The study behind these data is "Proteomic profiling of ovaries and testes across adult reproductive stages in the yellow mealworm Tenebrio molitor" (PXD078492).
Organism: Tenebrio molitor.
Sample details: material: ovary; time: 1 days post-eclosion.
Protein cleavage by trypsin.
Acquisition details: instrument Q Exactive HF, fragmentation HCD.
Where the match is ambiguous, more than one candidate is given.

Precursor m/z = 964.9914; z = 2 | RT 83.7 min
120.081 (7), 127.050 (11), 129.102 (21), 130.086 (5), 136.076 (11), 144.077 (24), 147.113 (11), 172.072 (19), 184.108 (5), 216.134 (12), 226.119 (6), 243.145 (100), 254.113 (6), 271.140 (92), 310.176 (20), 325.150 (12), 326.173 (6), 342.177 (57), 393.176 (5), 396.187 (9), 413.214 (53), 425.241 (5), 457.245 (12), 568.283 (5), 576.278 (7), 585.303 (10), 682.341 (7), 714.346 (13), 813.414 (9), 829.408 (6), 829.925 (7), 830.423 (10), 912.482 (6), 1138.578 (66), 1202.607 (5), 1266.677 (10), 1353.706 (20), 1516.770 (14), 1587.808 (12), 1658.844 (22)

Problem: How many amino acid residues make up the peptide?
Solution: Length: 16 residues.

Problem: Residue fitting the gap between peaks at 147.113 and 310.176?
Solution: The spacing of 163.063 matches tyrosine (Y), whose residue mass is 163.063.

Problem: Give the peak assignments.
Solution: [(147.11, "y1 +K"), (310.18, "y2 +Y"), (457.25, "y3 +F"), (585.30, "y4 +Q"), (714.35, "y5 +E"), (813.41, "y6 +V"), (912.48, "y7 +V"), (1138.58, "y9 +PE"), (1266.68, "y10 +K"), (1353.71, "y11 +S"), (1516.77, "y12 +Y"), (1587.81, "y13 +A"), (1658.84, "y14 +A"), (829.93, "y14(2+)"), (172.07, "b1 +[Carbamidomethyl]-N"), (271.14, "b2 +V"), (342.18, "b3 +A"), (413.21, "b4 +A"), (576.28, "b5 +Y"), (129.10, "y1-H2O"), (130.09, "y1-NH3"), (254.11, "b2-NH3"), (325.15, "b3-NH3"), (396.19, "b4-NH3"), (144.08, "a1"), (243.15, "a2"), (216.13, "internal SK"), (326.17, "internal PEV"), (393.18, "internal AAYS"), (425.24, "internal PEVV"), (682.34, "internal PEVVEQ"), (120.08, "imm. F"), (136.08, "imm. Y"), (830.42, "y14(2+) isotope")]

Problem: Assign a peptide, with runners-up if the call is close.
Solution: [Carbamidomethyl]-NVAAYSKPEVVEQFYK
Probability: 90%

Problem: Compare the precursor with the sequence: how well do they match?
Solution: m/z (calc) = 964.9913; error = +0.1 ppm.

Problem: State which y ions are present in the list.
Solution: y1, y2, y3, y4, y5, y6, y7, y9, y10, y11, y12, y13 and y14.

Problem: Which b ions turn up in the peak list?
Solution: b1, b2, b3, b4 and b5.

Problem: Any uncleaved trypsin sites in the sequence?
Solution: No.